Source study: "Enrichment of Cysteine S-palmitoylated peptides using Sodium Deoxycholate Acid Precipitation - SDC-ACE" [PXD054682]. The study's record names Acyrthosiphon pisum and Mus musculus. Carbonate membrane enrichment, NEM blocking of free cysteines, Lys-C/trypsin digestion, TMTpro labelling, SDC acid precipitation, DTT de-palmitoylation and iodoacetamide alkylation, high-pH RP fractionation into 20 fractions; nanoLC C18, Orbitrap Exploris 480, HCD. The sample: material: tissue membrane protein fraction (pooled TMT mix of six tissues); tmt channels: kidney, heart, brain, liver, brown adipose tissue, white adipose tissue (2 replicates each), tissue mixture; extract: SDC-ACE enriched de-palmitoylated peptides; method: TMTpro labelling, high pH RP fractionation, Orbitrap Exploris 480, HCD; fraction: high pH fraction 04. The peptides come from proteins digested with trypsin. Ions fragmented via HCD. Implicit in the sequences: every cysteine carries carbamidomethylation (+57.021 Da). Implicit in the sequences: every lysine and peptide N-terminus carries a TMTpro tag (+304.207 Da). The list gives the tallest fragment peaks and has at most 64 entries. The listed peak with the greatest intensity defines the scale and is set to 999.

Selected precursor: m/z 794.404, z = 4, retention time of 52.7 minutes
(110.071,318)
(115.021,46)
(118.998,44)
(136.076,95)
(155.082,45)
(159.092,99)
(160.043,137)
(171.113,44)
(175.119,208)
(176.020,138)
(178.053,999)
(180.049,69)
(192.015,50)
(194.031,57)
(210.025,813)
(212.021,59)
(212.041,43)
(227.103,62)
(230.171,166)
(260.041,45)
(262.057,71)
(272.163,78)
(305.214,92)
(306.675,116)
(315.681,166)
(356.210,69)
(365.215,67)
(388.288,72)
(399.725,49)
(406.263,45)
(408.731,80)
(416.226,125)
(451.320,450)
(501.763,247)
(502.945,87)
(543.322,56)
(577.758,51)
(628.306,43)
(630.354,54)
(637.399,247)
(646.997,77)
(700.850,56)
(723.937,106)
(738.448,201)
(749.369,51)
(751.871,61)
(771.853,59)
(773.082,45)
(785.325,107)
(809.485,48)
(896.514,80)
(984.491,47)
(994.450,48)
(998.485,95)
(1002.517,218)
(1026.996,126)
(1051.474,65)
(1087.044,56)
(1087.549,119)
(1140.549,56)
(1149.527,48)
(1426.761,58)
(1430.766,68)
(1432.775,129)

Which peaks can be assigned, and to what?
451.320 -> y1, 110.071 -> immonium H, 637.399 -> y2, 501.763 -> b7^2, 1002.517 -> b7, 738.448 -> y3, 315.681 -> b3^2, 1026.996 -> b18^2, 1087.549 -> y18^2 13C, 306.675 -> b3-H2O^2, 159.092 -> immonium W, 998.485 -> b17^2, 305.214 -> cleaved tag, 896.514 -> y5, 408.731 -> b5^2, 272.163 -> b2^2, 356.210 -> b4-H2O^2, 365.215 -> b4^2, 751.871 -> b11^2, 543.322 -> b2, 1087.044 -> y18^2, 630.354 -> b3, 399.725 -> b5-H2O^2, 809.485 -> y4, 406.263 -> b1

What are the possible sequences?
{"THSVSADPSCRPGPGGQGPESATWK": "99%"}